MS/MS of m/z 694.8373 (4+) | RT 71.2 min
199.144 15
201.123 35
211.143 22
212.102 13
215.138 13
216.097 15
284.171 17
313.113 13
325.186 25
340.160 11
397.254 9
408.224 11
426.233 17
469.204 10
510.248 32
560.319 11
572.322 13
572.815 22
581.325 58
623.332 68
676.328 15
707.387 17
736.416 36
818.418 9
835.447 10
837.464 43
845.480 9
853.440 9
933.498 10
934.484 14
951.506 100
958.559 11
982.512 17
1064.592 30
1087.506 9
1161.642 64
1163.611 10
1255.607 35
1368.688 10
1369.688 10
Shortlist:
* VVESNFPNQEYTLGSEFQFYLHK	90%
Chemical formula: C129H182N30O39; Calculated monoisotopic mass: 2775.3180 Da; Intensity explained: 19%; Bond coverage: 10 of 22; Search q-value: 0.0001; Precursor neutral mass: 2775.320 Da; Residues the ladder does not order: E3-F6, P7-T12, G14-E16, H22-K23
Identified fragments:
199.144 15 b2
201.123 35 unassigned
211.143 22 unassigned
212.102 13 unassigned
215.138 13 unassigned
216.097 15 unassigned
284.171 17 y2
313.113 13 unassigned
325.186 25 unassigned
340.160 11 unassigned
397.254 9 y3
408.224 11 unassigned
426.233 17 unassigned
469.204 10 unassigned
510.248 32 unassigned
560.319 11 y4
572.322 13 unassigned
572.815 22 unassigned
581.325 58 unassigned
623.332 68 unassigned
676.328 15 b6
707.387 17 y5
736.416 36 unassigned
818.418 9 y6-NH3
835.447 10 y6
837.464 43 unassigned
845.480 9 unassigned
853.440 9 unassigned
933.498 10 unassigned
934.484 14 unassigned
951.506 100 unassigned
958.559 11 unassigned
982.512 17 y7
1064.592 30 unassigned
1087.506 9 unassigned
1161.642 64 unassigned
1163.611 10 unassigned
1255.607 35 y10
1368.688 10 y11
1369.688 10 y11 13C
Another precursor seems to contribute: EVPLNTIIFMGR (2+, m/z 695.38): 510.248 [y4] | 623.332 [y5] | 736.416 [y6] | 837.464 [y7] | 951.506 [y8] | 1064.592 [y9] | 1161.642 [y10]

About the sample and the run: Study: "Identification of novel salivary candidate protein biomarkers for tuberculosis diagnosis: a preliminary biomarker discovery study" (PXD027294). The sample comes from Homo sapiens. Conditions of this sample: material: saliva. The sample was digested using trypsin. Peptides were fragmented with HCD and the spectra were recorded on Q Exactive.